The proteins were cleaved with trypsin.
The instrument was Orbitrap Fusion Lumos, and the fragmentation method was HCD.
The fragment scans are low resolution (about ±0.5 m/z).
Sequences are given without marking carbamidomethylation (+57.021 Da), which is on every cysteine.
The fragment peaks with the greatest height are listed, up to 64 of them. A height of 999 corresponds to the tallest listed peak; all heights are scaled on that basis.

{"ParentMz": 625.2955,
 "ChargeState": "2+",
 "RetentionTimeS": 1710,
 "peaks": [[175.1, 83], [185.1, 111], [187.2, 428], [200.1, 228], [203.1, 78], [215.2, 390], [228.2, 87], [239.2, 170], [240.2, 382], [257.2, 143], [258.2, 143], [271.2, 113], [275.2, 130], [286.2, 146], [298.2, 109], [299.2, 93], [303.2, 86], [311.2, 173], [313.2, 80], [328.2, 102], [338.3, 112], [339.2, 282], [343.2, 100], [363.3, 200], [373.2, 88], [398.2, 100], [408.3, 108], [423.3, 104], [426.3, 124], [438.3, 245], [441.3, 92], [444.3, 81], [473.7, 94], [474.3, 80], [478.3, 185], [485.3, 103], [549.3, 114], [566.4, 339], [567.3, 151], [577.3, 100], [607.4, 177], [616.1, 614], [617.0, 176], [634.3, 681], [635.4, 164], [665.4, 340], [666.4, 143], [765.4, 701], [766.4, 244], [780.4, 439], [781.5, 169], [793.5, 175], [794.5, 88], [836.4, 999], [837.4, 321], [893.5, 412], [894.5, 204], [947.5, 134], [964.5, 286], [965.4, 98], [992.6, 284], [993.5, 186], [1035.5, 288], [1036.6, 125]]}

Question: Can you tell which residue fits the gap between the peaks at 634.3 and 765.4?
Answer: Here the gap is 131.1, a match for methionine (M) with its residue mass of 131.0.

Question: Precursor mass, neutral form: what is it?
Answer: The expression (m/z − 1.00728) × 2 evaluates to 1248.576 Da.

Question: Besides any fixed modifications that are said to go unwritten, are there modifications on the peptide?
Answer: Modifications to report: none.

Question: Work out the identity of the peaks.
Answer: y1 (175.1); a2 (187.2); b2 (215.2); a3 (258.2); b3 (286.2); y3 (363.3); y4 (478.3); b5 (485.3); y5 (577.3); prec-H2O++ (616.1); y6 (634.3); y6 13C (635.4); y7 (765.4); y7 13C (766.4); y8 (836.4); y8 13C (837.4); y9-NH3 (947.5); y9 (964.5); y9 13C (965.4); y10 (1035.5); y10 13C (1036.6)

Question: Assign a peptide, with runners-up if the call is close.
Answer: DVAQAMGVDTSR
P(correct): 99%
Next best: none found

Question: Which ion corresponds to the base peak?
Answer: Ion y8 is the peak at m/z 836.4: the last 8 residues (AMGVDTSR), charge 1+.

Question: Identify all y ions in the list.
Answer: y1, y3, y4, y5, y6, y7, y8, y9 and y10.

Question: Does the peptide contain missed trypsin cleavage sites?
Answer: Missed sites: 0.

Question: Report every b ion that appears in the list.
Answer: b2, b3 and b5.